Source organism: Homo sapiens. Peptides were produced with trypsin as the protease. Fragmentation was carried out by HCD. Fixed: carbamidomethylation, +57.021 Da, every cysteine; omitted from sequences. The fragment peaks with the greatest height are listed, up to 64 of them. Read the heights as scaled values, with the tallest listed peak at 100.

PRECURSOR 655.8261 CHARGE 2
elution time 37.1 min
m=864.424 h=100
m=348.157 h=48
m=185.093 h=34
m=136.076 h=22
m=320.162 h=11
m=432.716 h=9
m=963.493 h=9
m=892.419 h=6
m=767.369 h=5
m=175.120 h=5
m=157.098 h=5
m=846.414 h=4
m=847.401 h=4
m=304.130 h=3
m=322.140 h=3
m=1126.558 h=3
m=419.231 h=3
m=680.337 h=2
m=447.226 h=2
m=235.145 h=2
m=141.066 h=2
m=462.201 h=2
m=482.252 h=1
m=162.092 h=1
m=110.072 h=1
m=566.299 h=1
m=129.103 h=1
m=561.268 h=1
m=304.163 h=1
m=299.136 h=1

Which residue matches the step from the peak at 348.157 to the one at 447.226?
The peaks are 99.069 apart, matching valine (V) with residue mass 99.068.

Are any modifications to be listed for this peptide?
Yep: acetylation on the N-terminus.

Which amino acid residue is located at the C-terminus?
Arginine (R).

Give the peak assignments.
y7 864.424
b3 348.157
PS internal 185.093
immonium Y 136.076
a3 320.162
y7++ 432.716
y8 963.493
y6 767.369
y1 175.120
PS-CO internal 157.098
y7-H2O 846.414
y7-NH3 847.401
a4 419.231
y5 680.337
b4 447.226
PSNY internal 462.201
y8++ 482.252
y4 566.299
PSNYV internal 561.268
y2 304.163
PSN internal 299.136

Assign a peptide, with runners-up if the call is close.
[Acetyl]-TGFVPSNYVER, probability 0.99

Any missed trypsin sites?
Count: 0.

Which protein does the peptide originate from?
SH2/SH3 adapter protein NCK1 (NCK1, P16333), residues 48 to 58.

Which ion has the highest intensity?
m/z 864.424 is due to y7, that is, the last 7 residues (PSNYVER), charge 1+.

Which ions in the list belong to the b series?
b3 and b4.